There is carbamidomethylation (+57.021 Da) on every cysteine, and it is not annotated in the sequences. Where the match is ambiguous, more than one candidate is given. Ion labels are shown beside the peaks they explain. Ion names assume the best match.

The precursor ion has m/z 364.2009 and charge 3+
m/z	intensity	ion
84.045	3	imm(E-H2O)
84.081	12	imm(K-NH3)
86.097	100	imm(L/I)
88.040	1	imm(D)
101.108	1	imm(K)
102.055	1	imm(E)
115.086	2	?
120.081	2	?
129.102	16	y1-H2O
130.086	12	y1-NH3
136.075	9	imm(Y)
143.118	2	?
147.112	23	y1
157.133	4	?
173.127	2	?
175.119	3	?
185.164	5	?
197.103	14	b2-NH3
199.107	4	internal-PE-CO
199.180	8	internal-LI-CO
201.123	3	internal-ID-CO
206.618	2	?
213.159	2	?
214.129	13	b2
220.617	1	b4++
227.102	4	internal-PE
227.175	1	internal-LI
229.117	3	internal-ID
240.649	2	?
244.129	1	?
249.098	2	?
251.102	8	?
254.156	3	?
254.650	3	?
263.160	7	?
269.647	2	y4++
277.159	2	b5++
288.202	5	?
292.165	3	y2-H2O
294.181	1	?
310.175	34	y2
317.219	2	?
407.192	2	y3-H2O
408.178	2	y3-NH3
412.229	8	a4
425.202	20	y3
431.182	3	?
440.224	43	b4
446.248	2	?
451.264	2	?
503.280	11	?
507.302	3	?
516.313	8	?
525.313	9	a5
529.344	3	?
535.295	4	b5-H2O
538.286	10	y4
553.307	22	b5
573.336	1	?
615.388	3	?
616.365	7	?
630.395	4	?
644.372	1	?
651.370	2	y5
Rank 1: GRPELIDYK
How sure: 99%
Mods: none | Chemical formula: C49H79N13O15 | Monoisotopic mass: 1089.5819 Da | Matched intensity: 79% | Protein match: Small ribosomal subunit protein bS18 (rpsR, A0A9R0P8A0) | Residues: 23-31 | Order taken from the database: G1-R2, P3-E4

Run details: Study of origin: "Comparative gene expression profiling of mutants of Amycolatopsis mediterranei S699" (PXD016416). The sample comes from Amycolatopsis mediterranei S699. Digest: trypsin. For these measurements the instrument was Q Exactive.